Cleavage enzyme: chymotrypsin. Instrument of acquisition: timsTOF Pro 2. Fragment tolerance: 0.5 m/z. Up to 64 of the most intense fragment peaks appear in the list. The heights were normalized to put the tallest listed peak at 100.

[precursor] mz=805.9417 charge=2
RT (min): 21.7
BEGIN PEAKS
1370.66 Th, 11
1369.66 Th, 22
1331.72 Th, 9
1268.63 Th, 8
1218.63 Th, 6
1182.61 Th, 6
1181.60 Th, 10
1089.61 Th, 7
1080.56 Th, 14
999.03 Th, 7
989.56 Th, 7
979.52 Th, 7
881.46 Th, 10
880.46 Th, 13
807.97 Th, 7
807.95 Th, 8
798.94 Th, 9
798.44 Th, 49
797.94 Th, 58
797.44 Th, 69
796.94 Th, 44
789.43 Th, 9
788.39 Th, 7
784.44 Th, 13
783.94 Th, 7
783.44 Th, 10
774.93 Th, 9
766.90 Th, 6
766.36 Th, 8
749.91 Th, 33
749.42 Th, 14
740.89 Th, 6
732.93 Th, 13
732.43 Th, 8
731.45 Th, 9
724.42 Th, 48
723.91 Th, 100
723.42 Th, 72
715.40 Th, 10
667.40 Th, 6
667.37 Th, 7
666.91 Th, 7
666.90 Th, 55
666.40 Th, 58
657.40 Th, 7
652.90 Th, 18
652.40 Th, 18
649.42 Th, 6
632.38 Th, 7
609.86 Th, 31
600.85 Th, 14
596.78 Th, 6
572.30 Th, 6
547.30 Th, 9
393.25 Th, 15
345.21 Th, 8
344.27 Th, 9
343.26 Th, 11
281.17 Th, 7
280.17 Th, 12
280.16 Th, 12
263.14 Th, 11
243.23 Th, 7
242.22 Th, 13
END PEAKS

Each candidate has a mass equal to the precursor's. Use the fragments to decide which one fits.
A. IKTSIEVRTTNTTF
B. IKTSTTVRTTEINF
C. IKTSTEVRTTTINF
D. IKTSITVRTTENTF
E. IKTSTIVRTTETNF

Select B (IKTSTTVRTTEINF). Matches among the b and y ions: 7 for A, 20 for B, 14 for C, 7 for D and 11 for E.

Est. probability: 99%
Peak labels: {"242.22": "b2", "263.14": "y2-NH3", "280.16": "y2", "343.26": "b3", "393.25": "y3", "609.86": "b11 2+", "632.38": "b6", "666.40": "b12 2+", "723.42": "b13 2+", "724.42": "y6", "731.45": "b7", "749.42": "y13 2+", "796.94": "precursor-H2O 2+", "880.46": "y7", "979.52": "y8", "1080.56": "y9", "1089.61": "b10", "1181.60": "y10", "1182.61": "y10 isotope", "1218.63": "b11", "1268.63": "y11", "1331.72": "b12", "1369.66": "y12", "1370.66": "y12 isotope"}